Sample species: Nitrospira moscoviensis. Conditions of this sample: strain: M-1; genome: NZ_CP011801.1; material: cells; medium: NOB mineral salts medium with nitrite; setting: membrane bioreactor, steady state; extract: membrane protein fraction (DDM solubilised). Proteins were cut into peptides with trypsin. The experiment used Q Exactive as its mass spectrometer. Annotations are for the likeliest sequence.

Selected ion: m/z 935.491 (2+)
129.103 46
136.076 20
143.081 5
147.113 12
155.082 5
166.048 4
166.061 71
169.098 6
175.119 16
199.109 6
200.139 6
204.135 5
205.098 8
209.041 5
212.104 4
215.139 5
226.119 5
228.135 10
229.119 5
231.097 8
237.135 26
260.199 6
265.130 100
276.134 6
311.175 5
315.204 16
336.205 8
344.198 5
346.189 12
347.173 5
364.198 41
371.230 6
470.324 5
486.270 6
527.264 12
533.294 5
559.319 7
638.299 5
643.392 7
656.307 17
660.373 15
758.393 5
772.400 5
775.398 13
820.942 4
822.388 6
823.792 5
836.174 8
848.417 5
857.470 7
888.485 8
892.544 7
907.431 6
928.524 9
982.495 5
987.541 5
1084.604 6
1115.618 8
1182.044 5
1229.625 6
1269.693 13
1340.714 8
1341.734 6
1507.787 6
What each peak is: 129.103 [y1-H2O], 136.076 [imm Y], 147.113 [y1], 166.061 [b1], 200.139 [internal-VQ-CO], 228.135 [internal-VQ], 229.119 [internal-EV], 237.135 [a2], 260.199 [y2], 265.130 [b2], 336.205 [a3], 346.189 [b3-H2O], 364.198 [b3], 371.230 [y3-NH3], 527.264 [b4], 559.319 [y5], 638.299 [b5-H2O], 656.307 [b5], 660.373 [y6], 775.398 [y7], 888.485 [y8], 982.495 [b8], 987.541 [y9], 1115.618 [y10]
Potential peptides: {"[+27.9949]-HVVYEVQVLDTGNQLK": "90%"}
Modified residues: formylation on the N-terminus; Formula: C83H132N22O27; Theoretical neutral mass: 1868.9632 Da; Explained intensity: 64%; Backbone bonds with an ion: 13 of 15; Species: Nitrospira moscoviensis